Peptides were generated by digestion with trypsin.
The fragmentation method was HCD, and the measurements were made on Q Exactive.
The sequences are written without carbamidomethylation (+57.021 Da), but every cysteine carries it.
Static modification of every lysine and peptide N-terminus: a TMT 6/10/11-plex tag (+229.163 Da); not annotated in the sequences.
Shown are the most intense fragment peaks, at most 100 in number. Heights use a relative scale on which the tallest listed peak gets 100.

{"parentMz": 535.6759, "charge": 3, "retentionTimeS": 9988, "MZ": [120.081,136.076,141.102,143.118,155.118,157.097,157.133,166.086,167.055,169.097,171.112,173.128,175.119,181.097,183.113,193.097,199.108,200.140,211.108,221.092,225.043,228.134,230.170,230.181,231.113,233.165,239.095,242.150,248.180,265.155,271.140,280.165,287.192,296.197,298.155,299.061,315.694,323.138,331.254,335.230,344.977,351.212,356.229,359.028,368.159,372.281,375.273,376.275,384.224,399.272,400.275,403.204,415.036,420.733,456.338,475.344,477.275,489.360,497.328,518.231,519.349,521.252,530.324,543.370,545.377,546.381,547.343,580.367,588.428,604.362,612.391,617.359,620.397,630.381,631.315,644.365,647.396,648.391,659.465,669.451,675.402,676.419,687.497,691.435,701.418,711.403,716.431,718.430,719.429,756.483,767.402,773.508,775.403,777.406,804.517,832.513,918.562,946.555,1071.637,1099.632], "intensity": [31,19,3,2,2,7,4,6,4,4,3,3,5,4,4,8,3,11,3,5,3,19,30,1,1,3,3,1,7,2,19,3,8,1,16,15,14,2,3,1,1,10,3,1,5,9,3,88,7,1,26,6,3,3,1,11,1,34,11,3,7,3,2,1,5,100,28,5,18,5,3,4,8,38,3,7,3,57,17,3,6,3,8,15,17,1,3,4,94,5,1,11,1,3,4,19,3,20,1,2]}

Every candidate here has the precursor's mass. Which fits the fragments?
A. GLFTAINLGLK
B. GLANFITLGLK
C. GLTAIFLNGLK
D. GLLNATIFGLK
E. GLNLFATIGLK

It's A: GLFTAINLGLK. b and y ion matches: 12 for A, 7 for B, 7 for C, 5 for D and 7 for E.

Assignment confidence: 99%
Peak labels:
y1 376.28
y2 489.36
y3 546.38
y4 659.47
y5 773.51
b1 287.19
b2 400.28
b3 547.34
b4 648.39
b5 719.43
b6 832.51
b7 946.56
y5-NH3 756.48
b4-H2O 630.38
b5-H2O 701.42
b9-NH3 1099.63
a2 372.28
a3 519.35
a4 620.40
a5 691.44
a6 804.52
a7 918.56
int. LG-CO 143.12
int. LG 171.11
int. IN-CO 200.14
int. IN 228.13
imm(F) 120.08
cleaved tag 230.17